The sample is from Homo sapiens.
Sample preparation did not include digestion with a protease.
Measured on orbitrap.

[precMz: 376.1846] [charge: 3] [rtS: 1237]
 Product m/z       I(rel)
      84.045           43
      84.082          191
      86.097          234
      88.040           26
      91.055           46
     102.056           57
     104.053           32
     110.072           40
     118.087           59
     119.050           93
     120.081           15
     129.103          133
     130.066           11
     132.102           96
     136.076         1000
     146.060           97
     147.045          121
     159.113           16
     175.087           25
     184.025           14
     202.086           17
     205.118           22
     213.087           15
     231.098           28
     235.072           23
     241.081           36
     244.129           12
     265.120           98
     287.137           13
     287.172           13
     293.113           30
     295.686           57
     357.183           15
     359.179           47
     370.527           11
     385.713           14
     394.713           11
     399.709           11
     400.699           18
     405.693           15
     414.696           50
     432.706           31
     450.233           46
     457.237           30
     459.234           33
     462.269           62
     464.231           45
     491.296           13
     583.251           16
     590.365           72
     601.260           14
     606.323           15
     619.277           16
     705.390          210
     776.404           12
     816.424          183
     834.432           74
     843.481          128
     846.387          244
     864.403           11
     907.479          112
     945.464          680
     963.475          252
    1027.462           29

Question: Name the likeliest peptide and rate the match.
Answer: YEEDKRTSV - 99%

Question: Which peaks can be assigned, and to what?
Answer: 84.045 [E-H2O immonium], 84.082 [K-NH3 immonium], 88.040 [D immonium], 102.056 [E immonium], 118.087 [y1], 136.076 [Y immonium], 205.118 [y2], 244.129 [DK internal], 265.120 [a2], 287.172 [y5-NH3++], 293.113 [b2], 295.686 [y5++], 462.269 [y4], 590.365 [y5], 705.390 [y6], 816.424 [y7-H2O], 834.432 [y7], 945.464 [y8-H2O], 963.475 [y8]

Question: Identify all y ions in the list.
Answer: y1, y2, y4, y5, y6, y7 and y8.

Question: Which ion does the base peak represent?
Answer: The identity of the m/z 136.076 peak is Y immonium: the immonium ion of tyrosine.

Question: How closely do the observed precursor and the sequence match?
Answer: theoretical_mz=376.1840; error=+1.6 ppm.